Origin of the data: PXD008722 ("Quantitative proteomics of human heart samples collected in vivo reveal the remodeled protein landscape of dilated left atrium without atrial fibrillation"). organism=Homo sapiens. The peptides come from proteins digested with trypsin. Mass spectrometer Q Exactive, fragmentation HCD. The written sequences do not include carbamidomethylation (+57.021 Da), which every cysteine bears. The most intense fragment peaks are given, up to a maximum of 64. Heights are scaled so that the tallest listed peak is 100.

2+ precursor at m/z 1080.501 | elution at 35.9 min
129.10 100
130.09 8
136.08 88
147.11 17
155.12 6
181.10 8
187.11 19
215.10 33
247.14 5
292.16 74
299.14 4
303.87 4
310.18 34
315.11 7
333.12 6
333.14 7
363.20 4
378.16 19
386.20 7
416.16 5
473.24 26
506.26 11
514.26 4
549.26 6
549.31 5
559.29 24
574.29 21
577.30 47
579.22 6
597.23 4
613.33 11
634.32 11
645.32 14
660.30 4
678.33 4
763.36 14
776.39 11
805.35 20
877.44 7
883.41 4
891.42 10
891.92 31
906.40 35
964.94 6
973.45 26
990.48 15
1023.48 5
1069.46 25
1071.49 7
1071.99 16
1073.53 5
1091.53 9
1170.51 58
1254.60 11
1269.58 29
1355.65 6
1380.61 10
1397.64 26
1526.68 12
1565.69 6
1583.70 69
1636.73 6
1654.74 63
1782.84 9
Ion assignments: y1 +K at 147.11, y2 +Y at 310.18, y3 +Y at 473.24, y4 +T at 574.29, y5 +A at 645.32, y6 +C at 805.35, y7 +T at 906.40, y8 +Y at 1069.46, y9 +T at 1170.51, y10 +V at 1269.58, y11 +Q at 1397.64, y12 +E at 1526.68, y13 +G at 1583.70, y14 +A at 1654.74, y15 +K at 1782.84, y15++ at 891.92, y16++ +Y at 973.45, b2 +DV at 215.10, b3 +Y at 378.16, b4 +K at 506.26, b5 +A at 577.30, b6 +G at 634.32, b7 +E at 763.36, b8 +Q at 891.42, b9 +V at 990.48, b10 +T at 1091.53, b11 +Y at 1254.60, b12 +T at 1355.65, b12++ at 678.33, y1-H2O at 129.10, y1-NH3 at 130.09, y2-H2O at 292.16, y11-NH3 at 1380.61, y13-H2O at 1565.69, y14-H2O at 1636.73, y15-NH3++ at 883.41, y16-NH3++ at 964.94, b5-H2O at 559.29, b10-H2O at 1073.53, a2 at 187.11, precursor-H2O++ at 1071.49, precursor-NH3++ at 1071.99, int TCA-H2O at 315.11, int TCA at 333.12, int YKA at 363.20, int KAGE at 386.20, Imm-Y at 136.08
Candidates, best first: {"DVYKAGEQVTYTCATYYK": "confident"}
Modified residues: only the fixed ones; Explained intensity: 92%; Bonds covered: 16 of 17; Protein: Complement factor H (CFH, P08603); Species: Homo sapiens